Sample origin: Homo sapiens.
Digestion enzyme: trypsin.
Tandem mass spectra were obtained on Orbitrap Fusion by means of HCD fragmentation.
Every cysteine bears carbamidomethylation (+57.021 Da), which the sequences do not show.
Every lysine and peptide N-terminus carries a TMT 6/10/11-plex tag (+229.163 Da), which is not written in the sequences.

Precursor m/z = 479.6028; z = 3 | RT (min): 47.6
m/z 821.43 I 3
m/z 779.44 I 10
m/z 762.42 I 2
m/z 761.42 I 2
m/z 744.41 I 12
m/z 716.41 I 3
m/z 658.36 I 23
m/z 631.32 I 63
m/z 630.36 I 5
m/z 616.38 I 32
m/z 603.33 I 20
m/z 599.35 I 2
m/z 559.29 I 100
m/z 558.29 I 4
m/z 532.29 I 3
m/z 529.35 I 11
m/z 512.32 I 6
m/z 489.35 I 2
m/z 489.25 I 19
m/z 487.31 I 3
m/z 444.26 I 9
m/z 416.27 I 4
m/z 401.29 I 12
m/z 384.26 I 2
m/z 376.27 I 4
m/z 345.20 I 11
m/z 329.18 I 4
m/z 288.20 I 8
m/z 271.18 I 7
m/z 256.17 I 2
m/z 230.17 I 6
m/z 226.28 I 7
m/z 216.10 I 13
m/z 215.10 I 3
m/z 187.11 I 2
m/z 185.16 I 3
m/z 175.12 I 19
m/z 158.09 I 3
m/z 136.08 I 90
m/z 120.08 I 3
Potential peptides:
- DVDVYSQILR [high]
Modified residues: only the fixed ones; Calculated mass: 1435.7874 Da; Precursor mass error: -0.6 ppm; Matched intensity: 71%; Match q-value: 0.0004; Precursor neutral mass: 1435.787 Da
Peak assignments: y(1) +R at 175.12, y(2) +L at 288.20, y(3) +I at 401.29, y(4) +Q at 529.35, y(5) +S at 616.38, y(6) +Y at 779.44, b(1) +D at 345.20, b(2) +V at 444.26, b(3) +D at 559.29, b(4) +V at 658.36, b(5) +Y at 821.43, y(1)-NH3 at 158.09, y(2)-NH3 at 271.18, y(3)-NH3 at 384.26, y(4)-NH3 at 512.32, y(5)-NH3 at 599.35, y(6)-H2O at 761.42, a(2) at 416.27, int(VD-CO) at 187.11, int(VD) at 215.10, int(SQ) at 216.10, int(SQI) at 329.18, Y immonium at 136.08, cleaved tag at 230.17